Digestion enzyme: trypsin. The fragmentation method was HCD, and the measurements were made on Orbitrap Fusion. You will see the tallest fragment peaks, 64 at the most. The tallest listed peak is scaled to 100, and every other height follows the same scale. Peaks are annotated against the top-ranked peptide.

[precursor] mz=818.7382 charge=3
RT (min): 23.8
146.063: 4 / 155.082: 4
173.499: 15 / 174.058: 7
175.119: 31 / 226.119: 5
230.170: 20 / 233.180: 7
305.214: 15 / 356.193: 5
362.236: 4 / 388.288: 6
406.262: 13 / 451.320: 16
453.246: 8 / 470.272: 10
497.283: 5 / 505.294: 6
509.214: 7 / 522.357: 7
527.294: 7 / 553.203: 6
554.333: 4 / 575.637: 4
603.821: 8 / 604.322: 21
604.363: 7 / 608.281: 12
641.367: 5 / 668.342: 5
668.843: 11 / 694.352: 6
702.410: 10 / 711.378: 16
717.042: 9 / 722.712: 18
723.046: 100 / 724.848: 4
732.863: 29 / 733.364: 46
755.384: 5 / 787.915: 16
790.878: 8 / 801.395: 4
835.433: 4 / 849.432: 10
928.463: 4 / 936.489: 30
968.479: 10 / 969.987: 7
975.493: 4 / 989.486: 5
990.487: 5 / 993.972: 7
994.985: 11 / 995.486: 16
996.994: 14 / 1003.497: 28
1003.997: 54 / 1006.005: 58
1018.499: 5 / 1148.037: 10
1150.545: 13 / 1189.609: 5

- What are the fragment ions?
  175.12 = y(1), 470.27 = y(4), 527.29 = y(5), 711.38 = y(7), 356.19 = y(7)++, 936.49 = y(9), 603.82 = y(11)++, 668.34 = y(12)++, 732.86 = y(13)++, 722.71 = y(17)+++, 174.06 = b(1), 990.49 = b(6), 453.25 = y(4)-NH3, 694.35 = y(7)-NH3, 1189.61 = y(11)-NH3, 146.06 = a(1), 702.41 = int(DPGK[TMTpro]), 305.21 = tag ion, 733.36 = y(13)++ isotope

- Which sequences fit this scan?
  {"[Acetyl]-MDPGK[TMTpro]DEENRPQPSGPPTR": "firm, 99%"}